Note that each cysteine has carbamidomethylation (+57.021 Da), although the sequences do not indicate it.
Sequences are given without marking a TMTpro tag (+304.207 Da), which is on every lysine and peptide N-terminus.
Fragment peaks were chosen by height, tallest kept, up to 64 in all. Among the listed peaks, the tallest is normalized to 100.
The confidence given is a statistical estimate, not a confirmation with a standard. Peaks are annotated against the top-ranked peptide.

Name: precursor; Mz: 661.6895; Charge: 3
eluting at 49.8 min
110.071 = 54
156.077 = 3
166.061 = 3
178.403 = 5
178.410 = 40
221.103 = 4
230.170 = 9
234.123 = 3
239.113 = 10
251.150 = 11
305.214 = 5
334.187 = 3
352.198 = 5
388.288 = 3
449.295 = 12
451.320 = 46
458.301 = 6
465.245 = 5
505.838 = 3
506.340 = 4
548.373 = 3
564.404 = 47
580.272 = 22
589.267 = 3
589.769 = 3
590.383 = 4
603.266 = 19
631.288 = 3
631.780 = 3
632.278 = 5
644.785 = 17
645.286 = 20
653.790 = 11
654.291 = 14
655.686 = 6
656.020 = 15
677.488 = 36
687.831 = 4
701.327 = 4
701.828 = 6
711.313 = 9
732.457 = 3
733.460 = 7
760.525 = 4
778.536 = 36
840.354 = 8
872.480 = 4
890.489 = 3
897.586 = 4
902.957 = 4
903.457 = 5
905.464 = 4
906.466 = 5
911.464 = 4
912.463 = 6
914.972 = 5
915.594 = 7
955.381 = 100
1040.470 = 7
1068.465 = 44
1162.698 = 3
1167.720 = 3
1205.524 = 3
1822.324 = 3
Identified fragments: 451.320 y(1), 564.404 y(2), 677.488 y(3), 778.536 y(4), 915.594 y(5), 458.301 y(5)++, 465.245 b(1), 580.272 b(2), 711.313 b(3), 840.354 b(4), 955.381 b(5), 1068.465 b(6), 1205.524 b(7), 603.266 b(7)++, 653.790 b(8)++, 760.525 y(4)-H2O, 897.586 y(5)-H2O, 449.295 y(5)-H2O++, 505.838 y(6)-H2O++, 644.785 b(8)-H2O++, 701.327 b(9)-H2O++, 1040.470 a(6), 655.686 p-H2O+++, 656.020 p-NH3+++, 221.103 int HT-H2O, 239.113 int HT, 251.150 int IH, 334.187 int IHT-H2O, 352.198 int IHT, 110.071 imm H, 305.214 tag ion, 506.340 y(6)-H2O++ M+1, 645.286 b(8)-H2O++ M+1, 654.291 b(8)++ M+1, 701.828 b(9)-H2O++ M+1
Sequence: CDMEDIHTLLK (prob. 0.99)
Modifications: only the fixed ones
Elemental formula: C73[13C]14H145N17[15N]4O26S2
Error: +0.2 ppm
Species: Homo sapiens
Measured neutral mass: 1982.047 Da
Order not shown by the fragments: none

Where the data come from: Species sampled: Homo sapiens. Recorded for this sample: strain: HCT116; material: cell lysate; extract: soluble fraction after 48-58 °C heat gradient; multiplexed treatments: water control, O-acetyl-ADP-ribose, ADP-ribose, nicotinamide, NAD, AMP (1 mM each). Proteolysis: trypsin. Instrument: Orbitrap Fusion Lumos, HCD.